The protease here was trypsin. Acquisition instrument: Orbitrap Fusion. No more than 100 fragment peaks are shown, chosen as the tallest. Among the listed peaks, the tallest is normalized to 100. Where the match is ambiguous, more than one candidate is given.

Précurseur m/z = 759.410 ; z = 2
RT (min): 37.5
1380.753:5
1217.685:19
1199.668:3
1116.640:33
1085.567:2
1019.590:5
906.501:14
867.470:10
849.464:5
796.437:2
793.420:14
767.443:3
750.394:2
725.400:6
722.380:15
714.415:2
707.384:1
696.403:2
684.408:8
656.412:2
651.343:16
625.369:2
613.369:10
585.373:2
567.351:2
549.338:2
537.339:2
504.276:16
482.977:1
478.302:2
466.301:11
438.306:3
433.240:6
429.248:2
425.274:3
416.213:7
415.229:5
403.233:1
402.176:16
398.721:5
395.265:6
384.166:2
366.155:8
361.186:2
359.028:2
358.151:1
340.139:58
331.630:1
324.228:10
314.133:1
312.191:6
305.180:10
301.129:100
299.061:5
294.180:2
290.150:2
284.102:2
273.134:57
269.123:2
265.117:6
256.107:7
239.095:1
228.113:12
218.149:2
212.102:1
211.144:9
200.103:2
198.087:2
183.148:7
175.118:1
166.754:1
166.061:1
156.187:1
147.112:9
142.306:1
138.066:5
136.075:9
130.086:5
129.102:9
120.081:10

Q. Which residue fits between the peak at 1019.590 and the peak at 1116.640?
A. Peak-to-peak difference 97.050; matches proline (P), residue mass 97.053.

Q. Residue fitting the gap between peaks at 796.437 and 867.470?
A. Peak-to-peak difference 71.033; matches alanine (A), residue mass 71.037.

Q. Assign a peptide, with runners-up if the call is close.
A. HYTPLLAAFAQSAK (confidence 99%)

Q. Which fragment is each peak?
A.
m/z 120.081: Imm-F
m/z 129.102: y1-H2O
m/z 130.086: y1-NH3
m/z 136.075: Imm-Y
m/z 147.112: y1
m/z 183.148: internal PL-CO
m/z 200.103: internal AQ
m/z 211.144: internal PL
m/z 218.149: y2
m/z 265.117: internal YT
m/z 273.134: a2
m/z 290.150: internal AAF
m/z 294.180: internal TPL-H2O
m/z 301.129: b2
m/z 305.180: y3
m/z 312.191: internal TPL
m/z 324.228: internal PLL
m/z 361.186: internal AAFA
m/z 384.166: b3-H2O
m/z 395.265: internal PLLA
m/z 398.721: b7^2
m/z 402.176: b3
m/z 403.233: internal LAAF
m/z 415.229: y4-H2O
m/z 416.213: y4-NH3
m/z 425.274: internal TPLL
m/z 433.240: y4
m/z 466.301: internal PLLAA
m/z 504.276: y5
m/z 613.369: internal PLLAAF
m/z 651.343: y6
m/z 707.384: b6-H2O
m/z 722.380: y7
m/z 725.400: b6
m/z 793.420: y8
m/z 796.437: b7
m/z 849.464: b8-H2O
m/z 867.470: b8
m/z 906.501: y9
m/z 1019.590: y10
m/z 1085.567: b10
m/z 1116.640: y11
m/z 1199.668: y12-H2O
m/z 1217.685: y12
m/z 1380.753: y13

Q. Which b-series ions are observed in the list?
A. b2, b3, b6, b7, b8 and b10.